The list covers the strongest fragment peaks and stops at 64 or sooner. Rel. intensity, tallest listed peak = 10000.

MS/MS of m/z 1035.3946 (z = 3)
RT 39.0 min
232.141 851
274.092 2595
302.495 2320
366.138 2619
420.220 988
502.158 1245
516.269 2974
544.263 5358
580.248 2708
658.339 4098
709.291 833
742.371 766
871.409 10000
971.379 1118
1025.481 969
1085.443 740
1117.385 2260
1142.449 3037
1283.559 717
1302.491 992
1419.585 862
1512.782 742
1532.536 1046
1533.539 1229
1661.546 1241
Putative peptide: RQC(+57.02)VPTEPC(+57.02)EDAEDDC(+57.02)GNDFQ(+0.98)C(+57.02)STGR (prob. 0.90)
Chemical formula: C119H182N38O52S4
Calculated monoisotopic mass: 3103.1648 Da
Mass error: -0.9 ppm
Intensity explained: 69%
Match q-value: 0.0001
Protein: Complement component C9 (C9, P02748)
Location: 86-111
Observed mass: 3103.162 Da
Peak assignments:
232.141 851 <y2>
274.092 2595 <?>
302.495 2320 <?>
366.138 2619 <?>
420.220 988 <y4>
502.158 1245 <internal PC(+57.02)ED>
516.269 2974 <a4>
544.263 5358 <b4>
580.248 2708 <y5>
658.339 4098 <?>
709.291 833 <y6>
742.371 766 <b6>
871.409 10000 <b7>
971.379 1118 <y8>
1025.481 969 <?>
1085.443 740 <y9>
1117.385 2260 <y19++>
1142.449 3037 <y10>
1283.559 717 <?>
1302.491 992 <y11>
1419.585 862 <?>
1512.782 742 <?>
1532.536 1046 <y13>
1533.539 1229 <y13 iso1>
1661.546 1241 <?>

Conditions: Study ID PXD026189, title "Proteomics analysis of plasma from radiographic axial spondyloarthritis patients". The sample was prepared from Homo sapiens. Conditions of this sample: material: depleted plasma; time: baseline; treatment: none (pre-treatment); clinical group: axial spondyloarthritis, responder. The protease here was trypsin. Recorded on Q Exactive HF.